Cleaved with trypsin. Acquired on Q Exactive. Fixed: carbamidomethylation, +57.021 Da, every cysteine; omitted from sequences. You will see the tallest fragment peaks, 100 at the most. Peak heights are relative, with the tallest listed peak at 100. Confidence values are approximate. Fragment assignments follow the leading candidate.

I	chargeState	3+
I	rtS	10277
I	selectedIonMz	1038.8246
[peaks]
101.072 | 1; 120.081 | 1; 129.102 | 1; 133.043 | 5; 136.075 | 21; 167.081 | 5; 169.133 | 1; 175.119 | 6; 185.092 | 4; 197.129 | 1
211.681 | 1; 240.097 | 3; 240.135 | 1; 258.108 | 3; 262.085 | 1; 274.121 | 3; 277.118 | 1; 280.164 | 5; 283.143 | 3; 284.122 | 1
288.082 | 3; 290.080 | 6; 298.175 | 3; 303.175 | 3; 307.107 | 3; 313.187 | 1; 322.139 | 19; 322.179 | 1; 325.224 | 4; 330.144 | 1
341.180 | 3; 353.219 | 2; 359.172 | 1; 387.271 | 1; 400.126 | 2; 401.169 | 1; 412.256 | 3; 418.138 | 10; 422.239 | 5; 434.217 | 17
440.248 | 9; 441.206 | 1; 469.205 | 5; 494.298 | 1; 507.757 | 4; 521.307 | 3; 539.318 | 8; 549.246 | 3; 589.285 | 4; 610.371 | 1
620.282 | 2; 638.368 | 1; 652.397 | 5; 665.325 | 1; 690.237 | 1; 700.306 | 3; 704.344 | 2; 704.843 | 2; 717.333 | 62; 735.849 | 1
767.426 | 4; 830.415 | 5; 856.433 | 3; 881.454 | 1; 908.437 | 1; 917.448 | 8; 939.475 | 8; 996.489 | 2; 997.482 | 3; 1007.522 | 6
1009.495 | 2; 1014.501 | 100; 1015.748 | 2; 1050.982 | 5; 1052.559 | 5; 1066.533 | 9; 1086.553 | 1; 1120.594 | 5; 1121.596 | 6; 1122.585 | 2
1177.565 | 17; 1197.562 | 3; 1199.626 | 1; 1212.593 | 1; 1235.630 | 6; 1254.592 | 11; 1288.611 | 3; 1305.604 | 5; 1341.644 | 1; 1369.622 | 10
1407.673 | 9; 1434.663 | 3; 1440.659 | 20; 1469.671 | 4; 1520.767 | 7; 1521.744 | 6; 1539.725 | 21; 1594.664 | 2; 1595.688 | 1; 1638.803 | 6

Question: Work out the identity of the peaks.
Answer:
175.119  y1 +R
303.175  y2 +Q
434.217  y3 +M
549.246  y4 +D
620.282  y5 +A
717.333  y6 +P
359.172  y6(2+)
830.415  y7 +L
917.448  y8 +S
1177.565  y10 +FP(ox)
589.285  y10(2+)
1305.604  y11 +Q
1434.663  y12 +E
322.139  b3 +SAY
469.205  b4 +F
665.325  b6 +PV
908.437  b8 +KD
1007.522  b9 +V
1120.594  b10 +I
1235.630  b11 +D
1407.673  b13 +GD
704.344  b13(2+)
1520.767  b14 +L
700.306  y6-NH3
1288.611  y11-NH3
1469.671  y25-H2O(2+)
280.164  internal SLP-H2O
284.122  internal PAD
288.082  internal DGD
298.175  internal SLP
325.224  internal PVK
400.126  internal CEQ-H2O
418.138  internal CEQ
652.397  internal PVKDVI
101.072  Imm-Q
120.081  Imm-F
133.043  Imm-C(cam)
136.075  Imm-Y
704.843  b13(2+) iso1
1121.596  b10 iso1

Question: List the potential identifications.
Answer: SAYFPVKDVIDGDLCEQFP(ox)SLPADMQR - 99%
Likely also present: VSGPVVVADGMGGAAMYELVR, 2+, precursor 1039.52. Ions: b4 341.180, y3 387.271, b5 440.248, b6 539.318, y7 881.454, y10 1066.533, y12 1254.592, y13 1369.622, y14 1440.659, y15 1539.725, y16 1638.803